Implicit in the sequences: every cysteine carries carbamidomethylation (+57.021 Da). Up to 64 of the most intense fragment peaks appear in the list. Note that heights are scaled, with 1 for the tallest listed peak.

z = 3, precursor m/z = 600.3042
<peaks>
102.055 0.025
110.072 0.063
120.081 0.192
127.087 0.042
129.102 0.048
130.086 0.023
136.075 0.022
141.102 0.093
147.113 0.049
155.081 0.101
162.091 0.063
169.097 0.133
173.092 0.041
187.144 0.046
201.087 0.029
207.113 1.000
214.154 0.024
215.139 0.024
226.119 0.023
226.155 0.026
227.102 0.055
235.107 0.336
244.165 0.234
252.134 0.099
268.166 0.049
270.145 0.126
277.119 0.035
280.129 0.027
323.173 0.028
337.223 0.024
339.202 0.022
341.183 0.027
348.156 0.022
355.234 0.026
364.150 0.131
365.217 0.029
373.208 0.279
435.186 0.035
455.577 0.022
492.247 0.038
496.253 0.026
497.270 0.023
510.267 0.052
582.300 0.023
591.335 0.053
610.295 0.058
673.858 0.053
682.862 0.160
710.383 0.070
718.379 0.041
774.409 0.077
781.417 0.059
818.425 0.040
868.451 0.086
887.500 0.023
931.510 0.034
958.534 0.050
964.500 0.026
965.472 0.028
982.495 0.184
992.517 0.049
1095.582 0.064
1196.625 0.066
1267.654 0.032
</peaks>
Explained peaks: 147.113 (y1) | 373.208 (y3) | 510.267 (y4) | 710.383 (y6) | 781.417 (y7) | 868.451 (y8) | 982.495 (y9) | 1095.582 (y10) | 1196.625 (y11) | 1267.654 (y12) | 682.862 (y13^2+) | 718.379 (y14^2+) | 235.107 (b2) | 364.150 (b3) | 435.186 (b4) | 129.102 (y1-H2O) | 130.086 (y1-NH3) | 965.472 (y9-NH3) | 673.858 (y13-H2O^2+) | 207.113 (a2) | 141.102 (int(AP-CO)) | 155.081 (int(AT-H2O)) | 169.097 (int(AP)) | 173.092 (int(AT)) | 187.144 (int(TI-CO)) | 201.087 (int(EA)) | 215.139 (int(TI)) | 227.102 (int(PE)) | 252.134 (int(PAT-H2O)) | 270.145 (int(PAT)) | 277.119 (int(FE)) | 341.183 (int(APAT)) | 348.156 (int(FEA)) | 497.270 (int(PATIN)) | 102.055 (Imm-E) | 110.072 (Imm-H) | 120.081 (Imm-F)
Best match: SFEAPATINSASLHPEK
Confidence in the match: confident, 98%
Other contenders: -
PTMs: none
Chemical formula: C79H123N21O27
Precursor error: +0.6 ppm
Explained intensity: 77%
Source protein: Serine-threonine kinase receptor-associated protein (STRAP, Q9Y3F4)
Position in protein: 219-235
Protein's organism: Homo sapiens
Neutral mass: 1797.891 Da

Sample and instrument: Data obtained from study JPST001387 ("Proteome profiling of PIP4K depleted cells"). Material from Homo sapiens was analysed. Sample conditions: strain: U2OS; material: cells. Proteolytic enzyme: trypsin. Data were collected on Q Exactive.